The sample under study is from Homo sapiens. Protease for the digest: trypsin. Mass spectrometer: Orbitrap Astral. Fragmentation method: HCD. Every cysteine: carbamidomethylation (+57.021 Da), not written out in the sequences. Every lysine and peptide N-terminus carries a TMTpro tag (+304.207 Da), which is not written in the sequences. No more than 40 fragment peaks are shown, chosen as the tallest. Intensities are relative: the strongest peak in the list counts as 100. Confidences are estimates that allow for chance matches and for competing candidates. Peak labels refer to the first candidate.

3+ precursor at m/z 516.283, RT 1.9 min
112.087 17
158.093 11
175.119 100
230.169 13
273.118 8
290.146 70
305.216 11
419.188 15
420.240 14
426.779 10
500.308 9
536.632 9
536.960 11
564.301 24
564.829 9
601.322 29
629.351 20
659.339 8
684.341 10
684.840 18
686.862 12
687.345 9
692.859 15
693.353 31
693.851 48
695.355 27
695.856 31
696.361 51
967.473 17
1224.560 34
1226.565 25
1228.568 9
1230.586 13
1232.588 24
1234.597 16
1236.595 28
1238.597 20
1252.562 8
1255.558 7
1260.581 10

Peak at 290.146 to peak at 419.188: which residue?
Here the gap is 129.042, a match for glutamate (E) with its residue mass of 129.043.

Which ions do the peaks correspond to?
112.087: Imm-R-NH3
158.093: y1-NH3
175.119: y1
273.118: y2-NH3
290.146: y2
305.216: whole tag
419.188: y3
420.240: b1
426.779: b2++
500.308: b3++
564.301: y6++
564.829: b4++
629.351: b5++
686.862: b6++

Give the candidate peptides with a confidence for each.
DKFEEDR, almost certain

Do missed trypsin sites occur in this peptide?
The peptide has 1, after K2.

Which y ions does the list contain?
y1, y2, y3 and y6.

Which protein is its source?
Acetyl-CoA carboxylase 1 (ACACA, Q13085), residues 1362 to 1368.